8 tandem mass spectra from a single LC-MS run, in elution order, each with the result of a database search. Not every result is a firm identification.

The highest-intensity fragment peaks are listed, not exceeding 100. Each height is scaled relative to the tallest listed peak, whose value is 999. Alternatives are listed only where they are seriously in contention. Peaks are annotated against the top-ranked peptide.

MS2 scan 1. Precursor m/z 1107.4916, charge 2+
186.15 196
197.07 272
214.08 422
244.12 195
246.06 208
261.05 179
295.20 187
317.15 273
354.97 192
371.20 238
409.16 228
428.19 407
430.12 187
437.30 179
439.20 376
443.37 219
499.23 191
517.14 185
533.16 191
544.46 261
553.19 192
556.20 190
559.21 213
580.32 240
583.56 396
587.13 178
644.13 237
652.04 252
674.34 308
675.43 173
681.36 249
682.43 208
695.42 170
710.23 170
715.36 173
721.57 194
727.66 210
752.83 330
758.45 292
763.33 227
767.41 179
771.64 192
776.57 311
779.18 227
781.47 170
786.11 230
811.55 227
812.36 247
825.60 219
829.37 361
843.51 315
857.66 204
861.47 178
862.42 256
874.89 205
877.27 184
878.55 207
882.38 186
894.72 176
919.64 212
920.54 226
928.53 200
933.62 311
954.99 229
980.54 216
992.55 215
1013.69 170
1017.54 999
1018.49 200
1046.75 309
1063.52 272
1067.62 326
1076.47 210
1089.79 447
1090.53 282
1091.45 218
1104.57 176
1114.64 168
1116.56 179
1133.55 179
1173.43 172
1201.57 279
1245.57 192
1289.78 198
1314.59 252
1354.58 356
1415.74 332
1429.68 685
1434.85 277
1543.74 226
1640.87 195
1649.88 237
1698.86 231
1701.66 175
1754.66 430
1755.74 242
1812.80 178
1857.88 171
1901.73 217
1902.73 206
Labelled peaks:
246.06 y2+ +AR
317.15 y3+ +A
674.34 y6+ +VEE
1104.57 y9+ +DEW
1354.58 y11+ +YS
1754.66 y15+
1901.73 y16+ +F
214.08 b2+ +NV
428.19 y4-H2O+
197.07 b2-NH3+
295.20 b3-H2O+
186.15 a2+
675.43 y6+ 13C
1755.74 y15+ 13C
1902.73 y16+ 13C
Putative IDs: {"NVVFN[+0.9840]GNNYSDEWVEEAAR": 0.40, "NVVFNGNN[+0.9840]YSDEWVEEAAR": 0.35, "NVVFNGN[+0.9840]NYSDEWVEEAAR": 0.15}
Localization is not certain.

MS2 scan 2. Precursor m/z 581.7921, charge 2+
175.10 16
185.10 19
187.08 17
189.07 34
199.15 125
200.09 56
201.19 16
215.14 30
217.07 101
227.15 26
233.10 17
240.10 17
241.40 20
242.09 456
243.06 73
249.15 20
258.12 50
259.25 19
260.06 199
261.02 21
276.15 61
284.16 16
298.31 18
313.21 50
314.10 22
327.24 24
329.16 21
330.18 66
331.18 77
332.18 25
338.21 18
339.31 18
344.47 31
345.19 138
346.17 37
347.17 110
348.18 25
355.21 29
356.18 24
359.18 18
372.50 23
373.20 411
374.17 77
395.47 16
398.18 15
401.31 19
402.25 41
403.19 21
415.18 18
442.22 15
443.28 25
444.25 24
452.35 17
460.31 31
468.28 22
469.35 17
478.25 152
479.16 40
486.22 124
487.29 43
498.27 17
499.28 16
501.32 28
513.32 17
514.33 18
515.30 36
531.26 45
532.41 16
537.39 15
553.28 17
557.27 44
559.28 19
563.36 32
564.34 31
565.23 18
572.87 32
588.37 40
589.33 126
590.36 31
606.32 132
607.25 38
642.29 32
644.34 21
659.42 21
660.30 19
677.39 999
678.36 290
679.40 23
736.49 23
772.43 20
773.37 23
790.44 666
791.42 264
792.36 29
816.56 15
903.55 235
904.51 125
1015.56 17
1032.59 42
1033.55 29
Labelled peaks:
276.15 y2+ +EK
347.17 y3+ +A
478.25 y4+ +M
606.32 y5+ +Q
677.39 y6+ +A
790.44 y7+ +I
903.55 y8+ +L
1032.59 y9+ +E
260.06 b2+ +[+43.0058]-SE
373.20 b3+ +L
486.22 b4+ +I
557.27 b5+ +A
258.12 y2-H2O+
329.16 y3-H2O+
460.31 y4-H2O+
588.37 y5-H2O+
589.33 y5-NH3+
659.42 y6-H2O+
773.37 y7-NH3+
242.09 b2-H2O+
355.21 b3-H2O+
468.28 b4-H2O+
345.19 a3+
374.17 b3+ 13C
479.16 y4+ 13C
487.29 b4+ 13C
590.36 y5-NH3+ 13C
607.25 y5+ 13C
678.36 y6+ 13C
791.42 y7+ 13C
904.51 y8+ 13C
1033.55 y9+ 13C
Putative IDs: {"[+43.0058]-SELIAQMAEK": 0.85}
Molecular formula: C48H83N13O18S
Bond coverage: 8 of 9
Order not shown by the fragments: E9-K10

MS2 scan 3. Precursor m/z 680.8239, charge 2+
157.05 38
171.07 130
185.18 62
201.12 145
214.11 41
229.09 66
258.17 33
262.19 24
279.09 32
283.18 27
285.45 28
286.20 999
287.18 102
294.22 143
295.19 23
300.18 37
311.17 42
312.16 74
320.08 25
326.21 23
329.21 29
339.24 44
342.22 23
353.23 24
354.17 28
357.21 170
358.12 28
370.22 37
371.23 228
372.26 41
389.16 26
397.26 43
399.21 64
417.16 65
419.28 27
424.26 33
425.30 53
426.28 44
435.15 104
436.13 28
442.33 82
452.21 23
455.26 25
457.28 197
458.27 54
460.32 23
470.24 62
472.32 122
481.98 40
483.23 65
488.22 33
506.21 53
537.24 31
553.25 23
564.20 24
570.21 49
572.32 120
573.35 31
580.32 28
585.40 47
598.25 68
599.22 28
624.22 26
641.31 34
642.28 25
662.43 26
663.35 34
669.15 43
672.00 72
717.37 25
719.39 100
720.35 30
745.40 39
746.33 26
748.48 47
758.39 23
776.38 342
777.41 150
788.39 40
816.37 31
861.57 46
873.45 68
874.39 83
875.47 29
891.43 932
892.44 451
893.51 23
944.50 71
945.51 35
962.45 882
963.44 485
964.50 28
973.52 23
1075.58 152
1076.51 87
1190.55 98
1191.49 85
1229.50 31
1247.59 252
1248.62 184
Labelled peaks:
294.22 y2+ +FK
457.28 y3+ +Y
572.32 y4+ +D
719.39 y5+ +F
776.38 y6+ +G
891.43 y7+ +N[+0.9840]
962.45 y8+ +A
1075.58 y9+ +L
1190.55 y10+ +D
1247.59 y11+ +G
171.07 b2+ +LG
286.20 b3+ +D
399.21 b4+ +L
470.24 b5+ +A
585.40 b6+ +N[+0.9840]
758.39 y6-H2O+
873.45 y7-H2O+
874.39 y7-NH3+
944.50 y8-H2O+
1229.50 y11-H2O+
452.21 b5-H2O+
258.17 a3+
371.23 a4+
442.33 a5+
458.27 y3+ 13C
573.35 y4+ 13C
720.35 y5+ 13C
777.41 y6+ 13C
875.47 y7-NH3+ 13C
892.44 y7+ 13C
963.44 y8+ 13C
1076.51 y9+ 13C
1191.49 y10+ 13C
1248.62 y11+ 13C
Putative IDs: {"LGDLAN[+0.9840]GFDYFK": 0.98}
Molecular formula: C64H89N13O20
Bond coverage: 10 of 11
Order not shown by the fragments: F11-K12

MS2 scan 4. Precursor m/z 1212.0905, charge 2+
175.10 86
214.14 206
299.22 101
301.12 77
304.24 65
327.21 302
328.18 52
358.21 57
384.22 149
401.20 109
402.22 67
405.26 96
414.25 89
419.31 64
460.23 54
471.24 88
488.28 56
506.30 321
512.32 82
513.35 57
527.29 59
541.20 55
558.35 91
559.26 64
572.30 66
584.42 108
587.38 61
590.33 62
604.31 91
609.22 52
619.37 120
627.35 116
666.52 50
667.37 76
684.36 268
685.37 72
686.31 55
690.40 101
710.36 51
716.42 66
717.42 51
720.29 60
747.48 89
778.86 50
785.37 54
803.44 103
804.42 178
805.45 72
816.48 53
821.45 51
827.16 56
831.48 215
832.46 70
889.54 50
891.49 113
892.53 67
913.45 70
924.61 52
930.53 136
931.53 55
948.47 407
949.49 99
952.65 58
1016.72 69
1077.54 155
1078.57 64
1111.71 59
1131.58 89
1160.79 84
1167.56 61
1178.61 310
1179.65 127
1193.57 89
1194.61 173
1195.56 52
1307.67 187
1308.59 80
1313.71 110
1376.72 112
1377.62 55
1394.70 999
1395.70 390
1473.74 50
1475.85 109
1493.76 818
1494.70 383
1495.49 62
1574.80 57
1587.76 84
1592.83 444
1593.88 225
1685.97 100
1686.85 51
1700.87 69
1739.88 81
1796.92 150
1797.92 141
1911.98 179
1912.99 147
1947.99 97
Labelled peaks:
175.10 y1+ +R
304.24 y2+ +E
405.26 y3+ +T
506.30 y4+ +T
619.37 y5+ +I
690.40 y6+ +A
747.48 y7+ +G
804.42 y8+ +G
891.49 y9+ +S
948.47 y10+ +G
1077.54 y11+ +E
1178.61 y12+ +T
1307.67 y13+ +E
1394.70 y14+ +S
1493.76 y15+ +V
1592.83 y16+ +V
1739.88 y17+ +F
1796.92 y18+ +G
1911.98 y19+ +D
214.14 b2+ +[+43.0058]-GI
327.21 b3+ +L
384.22 b4+ +G
512.32 b5+ +Q
627.35 b6+ +D
684.36 b7+ +G
831.48 b8+ +F
930.53 b9+ +V
1475.85 b14+
488.28 y4-H2O+
1376.72 y14-H2O+
1574.80 y16-H2O+
609.22 b6-H2O+
667.37 b7-NH3+
913.45 b9-NH3+
299.22 a3+
803.44 a8+
685.37 b7+ 13C
805.45 y8+ 13C
832.46 b8+ 13C
892.53 y9+ 13C
949.49 y10+ 13C
1078.57 y11+ 13C
1179.65 y12+ 13C
1308.59 y13+ 13C
1395.70 y14+ 13C
1494.70 y15+ 13C
1593.88 y16+ 13C
1797.92 y18+ 13C
1912.99 y19+ 13C
Putative IDs: {"[+43.0058]-GILGQDGFVVSETEGSGGAITTER": 0.85}
Molecular formula: C101H163N29O40
Bond coverage: 22 of 23
Order not shown by the fragments: G1-I2

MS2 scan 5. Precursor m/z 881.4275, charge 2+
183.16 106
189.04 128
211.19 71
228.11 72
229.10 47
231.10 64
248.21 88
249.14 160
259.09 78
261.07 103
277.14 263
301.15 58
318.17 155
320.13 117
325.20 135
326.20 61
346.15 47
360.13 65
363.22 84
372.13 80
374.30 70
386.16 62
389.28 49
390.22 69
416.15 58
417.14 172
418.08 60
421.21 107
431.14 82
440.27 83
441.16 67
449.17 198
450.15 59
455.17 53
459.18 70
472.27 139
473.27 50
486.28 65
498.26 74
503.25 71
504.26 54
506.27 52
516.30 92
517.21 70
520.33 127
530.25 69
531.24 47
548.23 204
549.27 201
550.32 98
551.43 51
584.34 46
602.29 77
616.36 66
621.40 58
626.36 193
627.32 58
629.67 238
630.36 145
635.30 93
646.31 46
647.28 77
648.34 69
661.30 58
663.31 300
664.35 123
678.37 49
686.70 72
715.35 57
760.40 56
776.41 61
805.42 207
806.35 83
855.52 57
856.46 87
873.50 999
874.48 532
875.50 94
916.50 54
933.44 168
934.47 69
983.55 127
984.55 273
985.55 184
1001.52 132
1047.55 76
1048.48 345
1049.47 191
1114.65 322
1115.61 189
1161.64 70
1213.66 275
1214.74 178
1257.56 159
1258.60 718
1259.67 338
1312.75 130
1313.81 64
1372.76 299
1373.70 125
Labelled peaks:
248.21 y2+ +TK
363.22 y3+ +D
549.27 y4+ +W
663.31 y5+ +N
776.41 y6+ +I
873.50 y7+ +P
1001.52 y8+ +Q
1114.65 y9+ +L
1213.66 y10+ +V
1312.75 y11+ +V
189.04 b2+ +MG
320.13 b3+ +M
449.17 b4+ +E
548.23 b5+ +V
647.28 b6+ +V
760.40 b7+ +L
985.55 b9+ +QP
231.10 y2-NH3+
346.15 y3-NH3+
646.31 y5-NH3+
855.52 y7-H2O+
856.46 y7-NH3+
983.55 y8-H2O+
431.14 b4-H2O+
530.25 b5-H2O+
421.21 a4+
520.33 a5+
450.15 b4+ 13C
550.32 y4+ 13C
664.35 y5+ 13C
874.48 y7+ 13C
1115.61 y9+ 13C
1214.74 y10+ 13C
1313.81 y11+ 13C
Putative IDs: {"MGMEVVLQPINWDTK at M+1": 0.75, "MGMEVVLQ[+0.9840]PINWDTK": 0.10}
A deamidated peptide is hard to tell from a heavier isotope of the unmodified one.

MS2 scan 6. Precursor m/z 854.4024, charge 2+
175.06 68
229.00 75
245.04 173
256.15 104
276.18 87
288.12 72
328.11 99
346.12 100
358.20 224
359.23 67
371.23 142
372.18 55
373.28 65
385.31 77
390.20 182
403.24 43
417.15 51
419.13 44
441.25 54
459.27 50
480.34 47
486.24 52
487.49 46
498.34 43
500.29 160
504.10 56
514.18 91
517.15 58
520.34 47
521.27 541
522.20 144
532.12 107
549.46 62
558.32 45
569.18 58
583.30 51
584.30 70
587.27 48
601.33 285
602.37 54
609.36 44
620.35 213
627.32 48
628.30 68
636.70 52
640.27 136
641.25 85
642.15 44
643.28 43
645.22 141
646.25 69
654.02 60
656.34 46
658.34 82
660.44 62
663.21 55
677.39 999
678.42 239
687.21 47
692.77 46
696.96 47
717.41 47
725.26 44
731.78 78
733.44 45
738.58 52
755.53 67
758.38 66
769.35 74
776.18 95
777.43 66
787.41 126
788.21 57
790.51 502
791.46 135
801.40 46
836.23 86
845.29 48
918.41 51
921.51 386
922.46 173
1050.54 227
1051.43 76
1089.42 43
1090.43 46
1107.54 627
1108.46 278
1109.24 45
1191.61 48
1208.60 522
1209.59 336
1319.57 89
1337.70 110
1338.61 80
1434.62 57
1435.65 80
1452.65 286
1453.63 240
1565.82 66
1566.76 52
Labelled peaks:
175.06 y1+ +R
276.18 y2+ +T
390.20 y3+ +N
521.27 y4+ +M
620.35 y5+ +V
677.39 y6+ +G
790.51 y7+ +L
921.51 y8+ +M
1050.54 y9+ +E
1107.54 y10+ +G
1208.60 y11+ +T
1337.70 y12+ +E
1452.65 y13+ +D
1565.82 y14+ +I
256.15 b2+ +[+43.0058]-VI
371.23 b3+ +D
500.29 b4+ +E
601.33 b5+ +T
658.34 b6+ +G
787.41 b7+ +E
918.41 b8+ +M
373.28 y3-NH3+
1191.61 y11-NH3+
1319.57 y12-H2O+
1434.62 y13-H2O+
1435.65 y13-NH3+
583.30 b5-H2O+
640.27 b6-H2O+
769.35 b7-H2O+
522.20 y4+ 13C
678.42 y6+ 13C
788.21 b7+ 13C
791.46 y7+ 13C
922.46 y8+ 13C
1051.43 y9+ 13C
1108.46 y10+ 13C
1209.59 y11+ 13C
1338.61 y12+ 13C
1453.63 y13+ 13C
1566.76 y14+ 13C
Putative IDs: {"[+43.0058]-VIDETGEMLGVMNTR": 0.85}
Molecular formula: C69H118N20O26S2
Bond coverage: 14 of 14
Order not shown by the fragments: none

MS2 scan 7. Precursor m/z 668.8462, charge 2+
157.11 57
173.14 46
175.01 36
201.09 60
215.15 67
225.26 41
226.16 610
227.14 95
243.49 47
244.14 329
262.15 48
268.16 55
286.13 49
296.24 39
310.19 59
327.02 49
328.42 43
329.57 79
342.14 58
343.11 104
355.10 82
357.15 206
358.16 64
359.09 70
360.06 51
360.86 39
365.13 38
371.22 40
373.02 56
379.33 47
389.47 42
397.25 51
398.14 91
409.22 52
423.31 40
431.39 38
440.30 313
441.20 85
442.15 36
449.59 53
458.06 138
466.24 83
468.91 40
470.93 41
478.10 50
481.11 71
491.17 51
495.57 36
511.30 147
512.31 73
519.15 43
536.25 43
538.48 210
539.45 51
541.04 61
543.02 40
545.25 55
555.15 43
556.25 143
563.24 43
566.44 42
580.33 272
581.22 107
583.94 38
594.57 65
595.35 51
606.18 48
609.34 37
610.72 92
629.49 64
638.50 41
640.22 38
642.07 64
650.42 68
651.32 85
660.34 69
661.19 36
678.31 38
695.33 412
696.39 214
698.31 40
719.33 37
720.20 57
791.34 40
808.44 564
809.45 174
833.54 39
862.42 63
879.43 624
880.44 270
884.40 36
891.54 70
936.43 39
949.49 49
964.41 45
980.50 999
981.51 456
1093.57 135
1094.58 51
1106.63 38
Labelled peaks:
262.15 y2+ +SR
409.22 y3+ +F
466.24 y4+ +G
580.33 y5+ +N
695.33 y6+ +D
808.44 y7+ +I
879.43 y8+ +A
980.50 y9+ +T
1093.57 y10+ +L
244.14 b2+ +[+43.0058]-SL
357.15 b3+ +L
157.11 y1-H2O+
563.24 y5-NH3+
678.31 y6-NH3+
791.34 y7-NH3+
862.42 y8-NH3+
538.48 y10-H2O++
226.16 b2-H2O+
511.30 b5-H2O+
440.30 b4-H2O+ or y8++
358.16 b3+ 13C
581.22 y5+ 13C
696.39 y6+ 13C
809.45 y7+ 13C
880.44 y8+ 13C
981.51 y9+ 13C
1094.58 y10+ 13C
Putative IDs: {"[+43.0058]-SLLTAIDNGFSR": 0.85}
Molecular formula: C57H93N17O20
Bond coverage: 9 of 11
Order not shown by the fragments: S1-L2, S11-R12

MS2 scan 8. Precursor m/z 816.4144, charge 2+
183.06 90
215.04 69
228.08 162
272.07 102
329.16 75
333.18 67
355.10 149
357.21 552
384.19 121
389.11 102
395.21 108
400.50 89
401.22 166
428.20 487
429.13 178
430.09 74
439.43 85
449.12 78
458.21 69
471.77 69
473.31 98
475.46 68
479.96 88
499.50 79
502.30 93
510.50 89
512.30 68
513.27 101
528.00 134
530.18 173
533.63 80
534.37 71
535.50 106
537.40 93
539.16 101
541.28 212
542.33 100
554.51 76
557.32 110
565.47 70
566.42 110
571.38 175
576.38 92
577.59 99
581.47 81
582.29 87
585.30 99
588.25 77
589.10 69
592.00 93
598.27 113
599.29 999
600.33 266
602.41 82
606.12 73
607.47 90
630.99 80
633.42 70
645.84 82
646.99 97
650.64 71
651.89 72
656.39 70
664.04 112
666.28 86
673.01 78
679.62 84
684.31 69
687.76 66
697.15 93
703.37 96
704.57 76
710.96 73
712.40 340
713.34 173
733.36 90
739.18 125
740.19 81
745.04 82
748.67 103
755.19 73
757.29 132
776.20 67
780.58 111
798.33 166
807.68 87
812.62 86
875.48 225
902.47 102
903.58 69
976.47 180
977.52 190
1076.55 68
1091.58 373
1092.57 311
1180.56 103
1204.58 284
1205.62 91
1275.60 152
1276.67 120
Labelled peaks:
401.22 y3+ +PER
502.30 y4+ +T
599.29 y5+ +P
712.40 y6+ +I
875.48 y7+ +Y
976.47 y8+ +T
1091.58 y9+ +D
1204.58 y10+ +L
1275.60 y11+ +A
228.08 b2+ +[+43.0058]-LA
357.21 b3+ +E
428.20 b4+ +A
541.28 b5+ +L
656.39 b6+ +D
757.29 b7+ +T
384.19 y3-NH3+
582.29 y5-NH3+
902.47 b8-H2O+
329.16 a3+
513.27 a5+
807.68 precursor-H2O++
429.13 b4+ 13C
542.33 b5+ 13C
600.33 y5+ 13C
713.34 y6+ 13C
903.58 b8-H2O+ 13C
1092.57 y9+ 13C
1205.62 y10+ 13C
1276.67 y11+ 13C
Putative IDs: {"[+43.0058]-LAEALDTYIPTPER": 0.90}
Molecular formula: C72H114N18O25
Bond coverage: 10 of 13
Order not shown by the fragments: L1-A2, P12-R14

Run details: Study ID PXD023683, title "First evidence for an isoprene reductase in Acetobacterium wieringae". Protein digestion was performed with trypsin. Which instrument and fragmentation? Orbitrap Fusion Lumos and HCD. Fragment m/z values are accurate only to about 0.5.